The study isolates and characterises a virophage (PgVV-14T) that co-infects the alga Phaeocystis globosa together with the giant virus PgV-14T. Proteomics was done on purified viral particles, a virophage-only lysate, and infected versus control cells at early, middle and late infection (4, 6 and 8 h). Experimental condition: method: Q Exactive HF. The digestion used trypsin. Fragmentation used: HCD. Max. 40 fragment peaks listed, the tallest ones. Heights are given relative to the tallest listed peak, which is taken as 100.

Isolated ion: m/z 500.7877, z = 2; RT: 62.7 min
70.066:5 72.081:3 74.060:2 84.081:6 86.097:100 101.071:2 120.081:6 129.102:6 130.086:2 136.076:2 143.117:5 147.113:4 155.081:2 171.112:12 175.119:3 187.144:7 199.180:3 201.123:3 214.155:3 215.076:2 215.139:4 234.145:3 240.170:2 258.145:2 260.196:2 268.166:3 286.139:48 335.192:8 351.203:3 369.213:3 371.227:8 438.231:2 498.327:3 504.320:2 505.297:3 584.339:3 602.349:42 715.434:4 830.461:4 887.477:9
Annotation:
| m/z | ion |
|---|---|
| 70.066 | immonium P |
| 74.060 | immonium T |
| 84.081 | immonium K-NH3 |
| 86.097 | immonium L/I |
| 129.102 | y1-H2O |
| 130.086 | y1-NH3 |
| 143.117 | a2 |
| 147.113 | y1 |
| 155.081 | internal PG |
| 171.112 | b2 |
| 187.144 | internal LT-CO |
| 215.139 | internal LT |
| 234.145 | y2 |
| 258.145 | a3 |
| 268.166 | internal LPG |
| 286.139 | b3 |
| 335.192 | y3 |
| 369.213 | internal PGLT |
| 505.297 | y5 |
| 584.339 | y6-H2O |
| 602.349 | y6 |
| 715.434 | y7 |
| 830.461 | y8 |
| 887.477 | y9 |
Sequences that fit:
#1 LGDLPGLTSK (high)
Modifications: none
Formula: C44H77N11O15
Mass error: +0.8 ppm
Bond coverage: 8 of 9
Measured neutral mass: 999.561 Da
Residues the ladder does not order: G6-L7